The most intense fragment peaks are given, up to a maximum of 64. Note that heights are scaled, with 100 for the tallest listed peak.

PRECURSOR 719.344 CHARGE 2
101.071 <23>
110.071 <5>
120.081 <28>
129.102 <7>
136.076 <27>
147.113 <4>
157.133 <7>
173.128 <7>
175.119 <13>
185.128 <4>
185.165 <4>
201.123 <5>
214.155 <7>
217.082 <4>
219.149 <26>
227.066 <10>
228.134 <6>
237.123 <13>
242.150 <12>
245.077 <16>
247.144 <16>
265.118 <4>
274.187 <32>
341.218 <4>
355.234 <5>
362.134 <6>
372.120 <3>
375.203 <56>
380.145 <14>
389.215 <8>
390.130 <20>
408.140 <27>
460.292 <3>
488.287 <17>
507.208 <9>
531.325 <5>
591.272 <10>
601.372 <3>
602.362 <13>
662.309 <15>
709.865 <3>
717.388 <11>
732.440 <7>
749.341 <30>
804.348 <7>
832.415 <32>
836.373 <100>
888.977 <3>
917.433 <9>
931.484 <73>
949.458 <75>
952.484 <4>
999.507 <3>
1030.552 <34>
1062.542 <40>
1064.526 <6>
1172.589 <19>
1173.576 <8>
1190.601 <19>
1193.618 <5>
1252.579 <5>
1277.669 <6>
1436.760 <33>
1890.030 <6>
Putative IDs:
1. [+42.0106]-DSYVVDDAGVLSR [fair]
Peaks accounted for:
101.071 <23> [?]
110.071 <5> [?]
120.081 <28> [?]
129.102 <7> [?]
136.076 <27> [immonium Y]
147.113 <4> [?]
157.133 <7> [?]
173.128 <7> [?]
175.119 <13> [y1]
185.128 <4> [?]
185.165 <4> [?]
201.123 <5> [?]
214.155 <7> [?]
217.082 <4> [a2]
219.149 <26> [?]
227.066 <10> [b2-H2O]
228.134 <6> [int AGV]
237.123 <13> [?]
242.150 <12> [?]
245.077 <16> [b2]
247.144 <16> [?]
265.118 <4> [?]
274.187 <32> [?]
341.218 <4> [int AGVL]
355.234 <5> [?]
362.134 <6> [?]
372.120 <3> [?]
375.203 <56> [?]
380.145 <14> [a3]
389.215 <8> [?]
390.130 <20> [b3-H2O]
408.140 <27> [b3]
460.292 <3> [?]
488.287 <17> [?]
507.208 <9> [b4]
531.325 <5> [y5]
591.272 <10> [?]
601.372 <3> [?]
602.362 <13> [y6]
662.309 <15> [?]
709.865 <3> [?]
717.388 <11> [y7]
732.440 <7> [?]
749.341 <30> [?]
804.348 <7> [?]
832.415 <32> [y8]
836.373 <100> [?]
888.977 <3> [?]
917.433 <9> [?]
931.484 <73> [y9]
949.458 <75> [?]
952.484 <4> [?]
999.507 <3> [?]
1030.552 <34> [y10]
1062.542 <40> [?]
1064.526 <6> [?]
1172.589 <19> [?]
1173.576 <8> [?]
1190.601 <19> [?]
1193.618 <5> [y11]
1252.579 <5> [?]
1277.669 <6> [?]
1436.760 <33> [?]
1890.030 <6> [?]

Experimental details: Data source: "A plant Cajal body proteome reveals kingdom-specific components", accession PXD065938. The sample was obtained from Nicotiana benthamiana. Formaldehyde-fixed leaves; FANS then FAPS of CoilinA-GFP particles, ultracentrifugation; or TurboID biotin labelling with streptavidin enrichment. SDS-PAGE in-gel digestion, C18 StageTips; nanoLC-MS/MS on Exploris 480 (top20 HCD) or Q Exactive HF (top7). Conditions of this sample: material: leaf nuclear fractions and isolated Cajal bodies; extract: fluorescence-activated sorted nuclei and particles, crosslink reversed; method: label-free, Orbitrap Exploris 480, top20 HCD; pooled peak list. Cleavage enzyme: trypsin. Fragment peaks have been charge-reduced to 1+ wherever their charge could be determined.